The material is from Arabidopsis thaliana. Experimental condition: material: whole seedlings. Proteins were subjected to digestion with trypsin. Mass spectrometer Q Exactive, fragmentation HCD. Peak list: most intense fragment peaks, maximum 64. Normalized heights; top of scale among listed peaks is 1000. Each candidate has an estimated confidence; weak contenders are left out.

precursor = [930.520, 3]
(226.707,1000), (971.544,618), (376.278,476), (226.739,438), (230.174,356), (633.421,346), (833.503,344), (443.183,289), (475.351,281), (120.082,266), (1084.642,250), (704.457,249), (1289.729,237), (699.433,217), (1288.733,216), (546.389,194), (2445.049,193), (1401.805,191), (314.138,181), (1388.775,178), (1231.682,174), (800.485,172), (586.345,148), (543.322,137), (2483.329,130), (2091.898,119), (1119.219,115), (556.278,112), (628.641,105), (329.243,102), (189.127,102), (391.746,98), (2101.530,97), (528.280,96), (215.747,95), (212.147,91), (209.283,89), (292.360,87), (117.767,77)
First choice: [TMT6plex]-VQELTGNIFGLPTDEIEASAVK[TMT6plex]
Certainty: confident, 99%
PTMs: a TMT 6/10/11-plex tag on the N-terminus and a TMT 6/10/11-plex tag on K22; Molecular formula: C119[13C]8H207N27[15N]2O40; Theoretical neutral mass: 2788.5264 Da; Explained intensity: 63%; Neutral mass: 2788.538 Da
Identified fragments: 120.08 = F immonium, 230.17 = whole tag, 314.14 = int. PTD, 329.24 = b1, 376.28 = y1, 443.18 = int. PTDE, 475.35 = y2, 546.39 = y3, 586.35 = b3, 633.42 = y4, 699.43 = b4, 704.46 = y5, 800.49 = b5, 833.50 = y6, 971.54 = b7, 1084.64 = b8, 1231.68 = b9, 1288.73 = b10, 1289.73 = b10 M+1, 1388.78 = y11, 1401.81 = b11